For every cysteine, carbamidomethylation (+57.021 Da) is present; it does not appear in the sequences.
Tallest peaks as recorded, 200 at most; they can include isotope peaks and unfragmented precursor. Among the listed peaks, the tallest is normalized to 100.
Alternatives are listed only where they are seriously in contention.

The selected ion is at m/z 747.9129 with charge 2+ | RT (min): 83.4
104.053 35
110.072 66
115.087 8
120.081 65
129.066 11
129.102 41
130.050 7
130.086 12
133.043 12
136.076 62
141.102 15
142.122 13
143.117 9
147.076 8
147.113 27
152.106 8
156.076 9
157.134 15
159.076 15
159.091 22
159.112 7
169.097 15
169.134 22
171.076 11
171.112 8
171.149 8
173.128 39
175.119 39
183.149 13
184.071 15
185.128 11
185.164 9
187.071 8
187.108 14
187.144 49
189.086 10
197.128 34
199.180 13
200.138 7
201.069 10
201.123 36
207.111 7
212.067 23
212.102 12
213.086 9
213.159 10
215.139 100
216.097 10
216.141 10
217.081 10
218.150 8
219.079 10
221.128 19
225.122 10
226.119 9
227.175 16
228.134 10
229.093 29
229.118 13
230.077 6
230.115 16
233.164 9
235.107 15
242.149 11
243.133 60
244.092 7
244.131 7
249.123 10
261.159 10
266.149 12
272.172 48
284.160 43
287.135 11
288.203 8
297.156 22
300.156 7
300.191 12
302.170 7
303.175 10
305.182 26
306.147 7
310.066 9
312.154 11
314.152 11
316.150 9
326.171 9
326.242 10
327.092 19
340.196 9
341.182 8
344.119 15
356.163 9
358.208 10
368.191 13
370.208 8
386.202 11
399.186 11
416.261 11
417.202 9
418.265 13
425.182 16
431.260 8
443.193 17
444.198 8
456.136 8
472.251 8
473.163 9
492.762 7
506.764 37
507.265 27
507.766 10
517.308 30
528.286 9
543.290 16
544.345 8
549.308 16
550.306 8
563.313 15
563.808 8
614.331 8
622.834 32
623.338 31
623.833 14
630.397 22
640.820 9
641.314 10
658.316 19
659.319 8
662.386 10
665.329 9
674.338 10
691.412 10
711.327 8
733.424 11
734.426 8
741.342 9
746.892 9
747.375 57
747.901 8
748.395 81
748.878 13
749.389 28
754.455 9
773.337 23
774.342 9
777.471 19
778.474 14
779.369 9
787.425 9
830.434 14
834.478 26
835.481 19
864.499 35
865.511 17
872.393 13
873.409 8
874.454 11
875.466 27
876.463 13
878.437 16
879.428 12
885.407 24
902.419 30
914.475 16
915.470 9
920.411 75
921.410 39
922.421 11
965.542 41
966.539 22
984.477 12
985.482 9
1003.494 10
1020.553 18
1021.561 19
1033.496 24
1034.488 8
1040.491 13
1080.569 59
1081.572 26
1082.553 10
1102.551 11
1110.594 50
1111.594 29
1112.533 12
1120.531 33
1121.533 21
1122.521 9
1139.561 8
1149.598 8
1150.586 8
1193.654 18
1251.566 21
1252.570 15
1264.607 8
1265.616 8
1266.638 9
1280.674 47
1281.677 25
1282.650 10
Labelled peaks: [(175.12, "y1 +R"), (303.18, "y2 +Q"), (416.26, "y3 +L"), (517.31, "y4 +T"), (630.40, "y5 +I"), (777.47, "y6 +F"), (864.50, "y7 +S"), (965.54, "y8 +T"), (1080.57, "y9 +D"), (1193.65, "y10 +L"), (1280.67, "y11 +S"), (215.14, "b2 +LT"), (302.17, "b3 +S"), (197.13, "b2-H2O"), (284.16, "b3-H2O"), (187.14, "a2"), (316.15, "SLD internal"), (120.08, "imm F"), (216.14, "b2 M+1"), (778.47, "y6 M+1"), (966.54, "y8 M+1"), (1081.57, "y9 M+1"), (1281.68, "y11 M+1")]
Peptide candidates:
#1 LTSLDTSFITLQR (secure, 99%)
Chemical formula: C66H111N17O22 | Calculated monoisotopic mass: 1493.8090 Da | Mass error: +1.5 ppm | Share of listed intensity explained: 21% | Cleavages seen: 11 of 12 | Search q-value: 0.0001 | From protein: Ribosome biogenesis protein (GL50803_005294, A8BRB4) | Residues: 691-703 | Taxon: Giardia intestinalis
Further peaks fit a co-eluting peptide: QTGVPVPEDLVWR (2+, m/z 748.40): b2 230.12, b3 287.14, b4 386.20, y7 914.48, y9 1110.59

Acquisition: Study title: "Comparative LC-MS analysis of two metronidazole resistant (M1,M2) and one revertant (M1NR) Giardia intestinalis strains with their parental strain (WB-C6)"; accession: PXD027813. The sample derives from Giardia lamblia ATCC 50803. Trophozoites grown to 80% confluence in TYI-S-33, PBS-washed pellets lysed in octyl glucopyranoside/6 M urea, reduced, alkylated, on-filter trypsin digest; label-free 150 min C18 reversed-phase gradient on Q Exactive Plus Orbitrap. Peptides were generated by digestion with trypsin. Spectra from Q Exactive Plus, fragmentation method HCD.